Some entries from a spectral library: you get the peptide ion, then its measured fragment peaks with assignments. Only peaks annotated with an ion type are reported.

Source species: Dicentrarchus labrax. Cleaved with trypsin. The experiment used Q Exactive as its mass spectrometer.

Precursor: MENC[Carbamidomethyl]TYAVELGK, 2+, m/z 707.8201
> 104.053 ... 100 (M immonium)
> 129.102 ... 82 (y1-H2O)
> 130.087 ... 34 (y1-NH3)
> 136.076 ... 60 (Y immonium)
> 147.113 ... 96 (y1)
> 186.124 ... 45 (y2-H2O)
> 204.134 ... 51 (y2)
> 233.095 ... 82 (a2)
> 261.090 ... 54 (b2)
> 317.219 ... 87 (y3)
> 375.133 ... 29 (b3)
> 404.124 ... 23 (internal-ENC[Carbamidomethyl])
> 428.251 ... 32 (y4-H2O)
> 446.260 ... 48 (y4)
> 545.334 ... 41 (y5)
> 616.368 ... 39 (y6)
> 779.426 ... 60 (y7)
> 880.475 ... 33 (y8)
> 1154.549 ... 24 (y10)
Reliability: high, 99%

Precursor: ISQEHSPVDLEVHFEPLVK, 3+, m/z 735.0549
> 173.129 ... 26 (a2)
> 201.123 ... 33 (b2)
> 246.181 ... 36 (y2)
> 310.211 ... 19 (internal-PLV)
> 329.182 ... 29 (b3)
> 354.141 ... 23 (internal-EHS)
> 435.248 ... 40 (y7++)
> 456.317 ... 100 (y4)
> 484.781 ... 29 (y8++)
> 567.286 ... 24 (a5)
> 585.359 ... 26 (y5)
> 595.283 ... 30 (b5)
> 682.314 ... 56 (b6)
> 732.425 ... 71 (y6)
> 761.416 ... 27 (y13++)
> 869.485 ... 72 (y7)
> 874.418 ... 43 (b15++)
> 993.466 ... 31 (b9)
> 1097.599 ... 21 (y9)
> 1235.587 ... 53 (b11)
> 1325.707 ... 21 (y11)
> 1334.660 ... 37 (b12)
> 1521.838 ... 24 (y13)
Reliability: high, 99%

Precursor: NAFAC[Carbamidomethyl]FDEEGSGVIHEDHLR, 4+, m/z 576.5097
> 159.076 ... 25 (internal-EG-CO)
> 175.119 ... 36 (y1)
> 186.087 ... 31 (b2)
> 187.071 ... 30 (internal-EG)
> 191.118 ... 10 (internal-AF-CO)
> 217.082 ... 11 (internal-DE-CO)
> 219.113 ... 12 (internal-AF)
> 232.075 ... 16 (internal-AC[Carbamidomethyl])
> 245.077 ... 17 (internal-DE)
> 251.150 ... 11 (internal-IH)
> 263.102 ... 21 (internal-FD)
> 288.203 ... 21 (y2)
> 301.150 ... 17 (internal-GSGV)
> 333.155 ... 51 (b3)
> 379.143 ... 15 (internal-FAC[Carbamidomethyl])
> 382.135 ... 10 (internal-HED)
> 403.698 ... 47 (y6++)
> 404.195 ... 37 (b4)
> 423.133 ... 21 (internal-C[Carbamidomethyl]FD)
> 425.261 ... 65 (y3)
> 460.241 ... 17 (y7++)
> 538.286 ... 19 (y9++)
> 540.289 ... 29 (y4)
> 547.198 ... 9 (b5-NH3)
> 564.223 ... 17 (b5)
> 581.802 ... 9 (y10++)
> 610.312 ... 42 (y11++)
> 665.828 ... 14 (y12-H2O++)
> 666.324 ... 14 (y12-NH3++)
> 669.331 ... 55 (y5)
> 674.836 ... 13 (y12++)
> 739.354 ... 11 (y13++)
> 806.389 ... 100 (y6)
> 919.474 ... 50 (y7)
> 1075.557 ... 10 (y9)
> 1219.615 ... 9 (y11)
Reliability: high, 99%

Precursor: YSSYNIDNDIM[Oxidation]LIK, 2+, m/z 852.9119
> 129.102 ... 18 (y1-H2O)
> 130.086 ... 18 (y1-NH3)
> 136.076 ... 100 (Y immonium)
> 147.113 ... 32 (y1)
> 223.107 ... 45 (a2)
> 233.092 ... 37 (b2-H2O)
> 251.103 ... 29 (b2)
> 260.197 ... 19 (y2)
> 320.124 ... 47 (b3-H2O)
> 338.134 ... 8 (b3)
> 365.146 ... 11 (internal-SYN)
> 373.281 ... 11 (y3)
> 452.176 ... 7 (internal-SSYN)
> 520.316 ... 14 (y4)
> 569.402 ... 9 (y5-CH4SO)
> 633.400 ... 9 (y5)
> 798.470 ... 8 (y7-CH4SO)
> 862.471 ... 12 (y7)
> 913.502 ... 44 (y8-CH4SO)
> 977.496 ... 48 (y8)
> 1026.582 ... 16 (y9-CH4SO)
> 1090.579 ... 22 (y9)
> 1140.627 ... 17 (y10-CH4SO)
> 1204.619 ... 16 (y10)
> 1303.691 ... 8 (y11-CH4SO)
Reliability: high, 99%

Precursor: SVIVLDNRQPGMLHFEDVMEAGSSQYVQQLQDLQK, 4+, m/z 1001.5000
> 275.171 ... 36 (y2)
> 285.119 ... 12 (internal-SSQ-H2O)
> 300.191 ... 35 (b3)
> 303.130 ... 11 (internal-SSQ)
> 356.193 ... 11 (internal-VQQ)
> 357.177 ... 20 (internal-LQD)
> 379.161 ... 20 (internal-SQY)
> 388.256 ... 43 (y3)
> 391.198 ... 13 (internal-QYV)
> 399.260 ... 23 (b4)
> 470.263 ... 11 (internal-LQDL)
> 485.237 ... 18 (internal-QLQD)
> 491.769 ... 14 (y8-H2O++)
> 492.271 ... 17 (y8-H2O++ isotope)
> 503.282 ... 96 (y4)
> 613.332 ... 13 (y5-H2O)
> 614.314 ... 33 (y5-NH3)
> 631.340 ... 86 (y5)
> 744.425 ... 94 (y6)
> 780.921 ... 15 (b14++)
> 855.463 ... 40 (y7-NH3)
> 872.485 ... 60 (y7)
> 897.514 ... 19 (b8)
> 976.493 ... 36 (b17++)
> 976.990 ... 55 (b17++ isotope)
> 982.535 ... 16 (y8-H2O)
> 983.517 ... 85 (y8-NH3)
> 1025.577 ... 60 (b9)
> 1026.023 ... 48 (b18++)
> 1091.541 ... 43 (b19++)
> 1099.612 ... 100 (y9)
> 1156.065 ... 80 (b20++)
> 1191.588 ... 35 (b21++)
> 1220.094 ... 25 (b22++)
> 1245.641 ... 17 (y10-NH3)
> 1255.105 ... 13 (b23-NH3++)
> 1262.673 ... 65 (y10)
> 1298.125 ... 18 (b24-H2O++)
> 1310.692 ... 15 (b12)
> 1362.143 ... 16 (b25-H2O++)
> 1371.155 ... 28 (b25++)
> 1371.659 ... 53 (b25++ isotope)
> 1423.774 ... 40 (b13)
> 1452.685 ... 20 (b26++)
> 1560.828 ... 21 (b14)
Reliability: high, 99%

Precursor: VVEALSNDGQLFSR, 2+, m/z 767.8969
> 120.081 ... 4 (F immonium)
> 157.134 ... 4 (internal-AL-CO)
> 171.149 ... 77 (a2)
> 173.092 ... 5 (internal-EA-CO)
> 173.129 ... 2 (internal-LS-CO)
> 175.119 ... 9 (y1)
> 183.077 ... 3 (internal-EA-H2O)
> 185.128 ... 4 (internal-AL)
> 199.144 ... 64 (b2)
> 201.087 ... 16 (internal-EA)
> 201.123 ... 5 (internal-LS)
> 229.118 ... 14 (internal-VE)
> 262.151 ... 19 (y2)
> 296.160 ... 5 (internal-EAL-H2O)
> 300.155 ... 22 (internal-VEA)
> 300.192 ... 3 (a3)
> 301.114 ... 2 (internal-DGQ)
> 314.171 ... 8 (internal-EAL)
> 328.187 ... 35 (b3)
> 371.228 ... 4 (a4)
> 399.224 ... 27 (b4)
> 409.219 ... 19 (y3)
> 413.239 ... 14 (internal-VEAL)
> 484.312 ... 3 (a5)
> 512.308 ... 4 (b5)
> 522.303 ... 16 (y4)
> 650.361 ... 5 (y5)
> 690.360 ... 2 (y6-NH3)
> 707.383 ... 63 (y6)
> 804.398 ... 3 (y7-H2O)
> 805.384 ... 3 (y7-NH3)
> 822.409 ... 32 (y7)
> 919.425 ... 5 (y8-NH3)
> 936.453 ... 39 (y8)
> 1005.475 ... 5 (y9-H2O)
> 1006.459 ... 10 (y9-NH3)
> 1023.485 ... 100 (y9)
> 1119.547 ... 2 (y10-NH3)
> 1120.551 ... 3 (y10-NH3 isotope)
> 1136.570 ... 34 (y10)
> 1190.587 ... 2 (y11-NH3)
> 1207.607 ... 21 (y11)
> 1318.639 ... 3 (y12-H2O)
> 1319.637 ... 4 (y12-H2O isotope)
> 1336.649 ... 21 (y12)
Reliability: high, 99%